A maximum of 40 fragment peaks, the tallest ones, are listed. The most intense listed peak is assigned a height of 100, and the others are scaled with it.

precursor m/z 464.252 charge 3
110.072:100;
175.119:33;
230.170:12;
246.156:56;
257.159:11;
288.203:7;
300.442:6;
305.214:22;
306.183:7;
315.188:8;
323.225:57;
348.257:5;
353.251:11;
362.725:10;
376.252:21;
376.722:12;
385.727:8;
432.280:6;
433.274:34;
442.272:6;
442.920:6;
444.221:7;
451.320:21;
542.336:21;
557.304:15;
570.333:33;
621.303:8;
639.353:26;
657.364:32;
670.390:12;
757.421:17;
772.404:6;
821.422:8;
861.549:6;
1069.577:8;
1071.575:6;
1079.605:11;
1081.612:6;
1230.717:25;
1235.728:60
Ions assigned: 110.072 is imm H, 175.119 is y1, 246.156 is y2, 305.214 is cleaved tag, 348.257 is a1, 376.252 is b1, 376.722 is b5-H2O^2+, 385.727 is b5^2+, 433.274 is b2, 442.272 is b6^2+, 442.920 is p-CH4SO^3+, 444.221 is y4-CH4SO, 542.336 is a3, 557.304 is y5-CH4SO, 570.333 is b3, 621.303 is y5, 639.353 is b4-H2O, 657.364 is b4, 670.390 is y6-CH4SO, 757.421 is y7-CH4SO, 821.422 is y7
Best match: (+304.21)-AGHSLLM(+15.99)DAR
Confidence: 99%
Elemental formula: C52[13C]7H100N16[15N]2O18S | Backbone bonds with an ion: 8 of 9

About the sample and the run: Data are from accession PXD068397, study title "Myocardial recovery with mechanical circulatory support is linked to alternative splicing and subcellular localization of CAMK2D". The sample was obtained from Homo sapiens. The sample was digested using trypsin. The mass spectrometer was Q Exactive HF-X. These are deconvoluted peaks, so an ion of higher charge, the precursor included, can appear at its 1+ m/z.